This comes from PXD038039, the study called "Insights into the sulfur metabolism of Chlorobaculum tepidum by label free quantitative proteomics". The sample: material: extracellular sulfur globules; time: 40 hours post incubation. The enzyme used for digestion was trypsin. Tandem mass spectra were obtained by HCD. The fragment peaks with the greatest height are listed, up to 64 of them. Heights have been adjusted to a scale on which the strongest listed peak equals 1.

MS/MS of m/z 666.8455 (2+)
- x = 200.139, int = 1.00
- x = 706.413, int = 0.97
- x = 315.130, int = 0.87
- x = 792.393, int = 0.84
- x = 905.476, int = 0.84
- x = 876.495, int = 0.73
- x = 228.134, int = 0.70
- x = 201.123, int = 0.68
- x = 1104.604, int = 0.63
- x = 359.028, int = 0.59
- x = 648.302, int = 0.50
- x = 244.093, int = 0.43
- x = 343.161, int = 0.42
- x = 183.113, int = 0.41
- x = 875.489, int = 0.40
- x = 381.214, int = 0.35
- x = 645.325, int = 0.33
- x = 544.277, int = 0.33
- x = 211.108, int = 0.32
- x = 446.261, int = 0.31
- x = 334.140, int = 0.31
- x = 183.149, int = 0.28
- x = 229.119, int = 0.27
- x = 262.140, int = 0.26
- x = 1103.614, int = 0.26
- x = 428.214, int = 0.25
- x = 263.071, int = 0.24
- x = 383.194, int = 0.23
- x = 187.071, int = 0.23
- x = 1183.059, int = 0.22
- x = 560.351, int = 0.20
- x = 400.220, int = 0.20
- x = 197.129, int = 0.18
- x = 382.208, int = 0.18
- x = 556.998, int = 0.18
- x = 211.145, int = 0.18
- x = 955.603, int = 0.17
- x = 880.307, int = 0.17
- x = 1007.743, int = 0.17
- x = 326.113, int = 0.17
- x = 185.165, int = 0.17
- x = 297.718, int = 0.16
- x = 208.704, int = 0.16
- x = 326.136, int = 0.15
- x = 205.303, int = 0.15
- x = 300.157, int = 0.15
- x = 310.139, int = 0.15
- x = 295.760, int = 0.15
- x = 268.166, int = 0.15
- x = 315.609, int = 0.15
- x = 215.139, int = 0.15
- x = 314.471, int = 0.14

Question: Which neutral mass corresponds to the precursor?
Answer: Neutral mass: 1331.676 Da; formula: (m/z − 1.00728) × 2.

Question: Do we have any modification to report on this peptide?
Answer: No, none.

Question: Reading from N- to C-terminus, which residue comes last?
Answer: Lysine, written K.

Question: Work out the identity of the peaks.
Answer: 200.14 y2-H2O+ | 201.12 y2-NH3+ | 244.09 GAD internal | 300.16 ADI internal | 315.13 b4+ | 381.21 y3+ | 400.22 a5+ | 428.21 b5+ | 544.28 y4+ | 645.33 y5+ | 792.39 y6+ | 905.48 y7+

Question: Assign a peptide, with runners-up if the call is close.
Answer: AGADIIFTYYAK
Estimated confidence: 98%

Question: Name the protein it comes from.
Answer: Delta-aminolevulinic acid dehydratase (hemB, Q8KCJ0), residues 310 to 321.

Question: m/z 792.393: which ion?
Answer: Assignment for m/z 792.393: y6+, i.e. the last 6 residues (FTYYAK), charge 1+.